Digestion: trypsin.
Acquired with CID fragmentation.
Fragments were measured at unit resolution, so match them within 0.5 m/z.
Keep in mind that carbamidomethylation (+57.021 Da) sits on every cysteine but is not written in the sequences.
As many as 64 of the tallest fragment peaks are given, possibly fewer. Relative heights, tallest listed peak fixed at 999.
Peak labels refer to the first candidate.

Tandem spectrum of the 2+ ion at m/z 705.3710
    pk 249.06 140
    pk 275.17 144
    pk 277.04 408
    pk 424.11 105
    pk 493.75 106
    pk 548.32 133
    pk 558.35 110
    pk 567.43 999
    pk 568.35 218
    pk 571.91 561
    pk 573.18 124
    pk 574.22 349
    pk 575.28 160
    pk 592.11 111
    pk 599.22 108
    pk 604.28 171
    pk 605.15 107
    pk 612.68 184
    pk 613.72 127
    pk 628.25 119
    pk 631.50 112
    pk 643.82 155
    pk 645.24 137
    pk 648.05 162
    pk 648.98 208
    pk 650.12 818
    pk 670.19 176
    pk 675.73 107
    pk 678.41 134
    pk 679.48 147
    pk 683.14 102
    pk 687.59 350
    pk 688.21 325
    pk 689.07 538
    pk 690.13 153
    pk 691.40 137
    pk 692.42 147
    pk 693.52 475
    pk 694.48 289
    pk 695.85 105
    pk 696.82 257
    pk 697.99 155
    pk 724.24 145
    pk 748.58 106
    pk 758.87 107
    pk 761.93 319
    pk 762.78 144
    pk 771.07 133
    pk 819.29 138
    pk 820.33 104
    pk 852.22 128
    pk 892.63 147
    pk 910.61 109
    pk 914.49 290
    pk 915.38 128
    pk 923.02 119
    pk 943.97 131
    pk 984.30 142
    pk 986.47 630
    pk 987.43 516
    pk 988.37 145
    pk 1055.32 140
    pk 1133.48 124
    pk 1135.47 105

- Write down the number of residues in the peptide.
  A total of 12 residues.

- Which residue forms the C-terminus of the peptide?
  Lysine [K].

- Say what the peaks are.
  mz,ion
275.17,y2+ +KK
604.28,y5+ +TLD
986.47,y9+
493.75,y9++
1133.48,y10+ +F
567.43,y10++
277.04,b2+ +FE
424.11,b3+ +F
592.11,b5+ +PA
691.40,b6+ +V
1135.47,b10+
574.22,b5-H2O+
249.06,a2+
575.28,b5-H2O+ M+1

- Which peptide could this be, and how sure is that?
  FEFPAVDTLDKK
Estimated confidence: 0.99

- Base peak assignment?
  For m/z 567.43, the assignment is y10++: the last 10 residues (FPAVDTLDKK), charge 2+.

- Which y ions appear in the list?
  y2, y5, y9 and y10.

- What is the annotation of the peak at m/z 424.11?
  The ion b3+ gives the peak at m/z 424.11; it corresponds to the first 3 residues (FEF), charge 1+.

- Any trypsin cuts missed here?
  The sequence shows 1: after K11.